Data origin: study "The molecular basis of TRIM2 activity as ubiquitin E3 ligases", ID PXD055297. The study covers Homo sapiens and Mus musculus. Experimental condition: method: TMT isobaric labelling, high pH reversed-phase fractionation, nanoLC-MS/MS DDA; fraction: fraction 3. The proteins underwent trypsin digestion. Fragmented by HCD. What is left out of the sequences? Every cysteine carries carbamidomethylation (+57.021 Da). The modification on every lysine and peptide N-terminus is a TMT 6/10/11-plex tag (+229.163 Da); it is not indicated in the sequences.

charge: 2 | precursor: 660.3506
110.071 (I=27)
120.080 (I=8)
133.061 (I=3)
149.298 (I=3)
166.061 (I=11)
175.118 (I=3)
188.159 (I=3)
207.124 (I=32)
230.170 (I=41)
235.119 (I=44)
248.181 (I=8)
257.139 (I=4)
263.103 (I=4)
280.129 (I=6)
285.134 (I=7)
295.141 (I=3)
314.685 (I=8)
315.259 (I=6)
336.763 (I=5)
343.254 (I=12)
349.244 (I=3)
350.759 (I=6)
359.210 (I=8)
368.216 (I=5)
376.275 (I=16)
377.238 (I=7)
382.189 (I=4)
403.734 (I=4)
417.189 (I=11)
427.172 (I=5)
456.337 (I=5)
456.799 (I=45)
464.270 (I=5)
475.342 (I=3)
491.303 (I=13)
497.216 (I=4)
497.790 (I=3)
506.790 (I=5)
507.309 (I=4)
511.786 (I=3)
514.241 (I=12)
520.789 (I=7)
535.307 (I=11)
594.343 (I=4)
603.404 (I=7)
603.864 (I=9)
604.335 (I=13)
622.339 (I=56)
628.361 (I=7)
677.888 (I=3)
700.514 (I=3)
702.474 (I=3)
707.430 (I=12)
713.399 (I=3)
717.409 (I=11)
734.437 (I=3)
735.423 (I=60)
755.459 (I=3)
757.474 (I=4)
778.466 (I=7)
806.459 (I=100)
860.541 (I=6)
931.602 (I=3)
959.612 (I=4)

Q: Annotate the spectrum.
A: 133.06 y1+ +N | 280.13 y2+ +F | 417.19 y3+ +H | 514.24 y4+ +P | 377.24 b1+ +F | 464.27 b2+ +S | 535.31 b3+ +A | 622.34 b4+ +S | 735.42 b5+ +L | 806.46 b6+ +A | 520.79 b8++ +PH | 263.10 y2-NH3+ | 497.22 y4-NH3+ | 604.34 b4-H2O+ | 717.41 b5-H2O+ | 511.79 b8-H2O++ | 349.24 a1+ | 507.31 a3+ | 594.34 a4+ | 707.43 a5+ | 778.47 a6+ | 207.12 internal-PH-CO | 235.12 internal-PH | 257.14 internal-HF-CO | 285.13 internal-HF | 382.19 internal-PHF | 110.07 H immonium | 120.08 F immonium | 230.17 tag ion

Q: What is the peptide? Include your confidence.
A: FSASLAPHFN (almost certain)

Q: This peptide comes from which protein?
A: Thioredoxin domain-containing protein 15 (TXNDC15, Q96J42, Homo sapiens), residues 222 to 231; number of other genes with the same peptide: 1.

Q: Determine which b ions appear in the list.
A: b1, b2, b3, b4, b5, b6 and b8.

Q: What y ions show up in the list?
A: y1, y2, y3 and y4.

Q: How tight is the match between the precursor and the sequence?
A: Theoretical m/z = 660.3509, thus error = -0.5 ppm.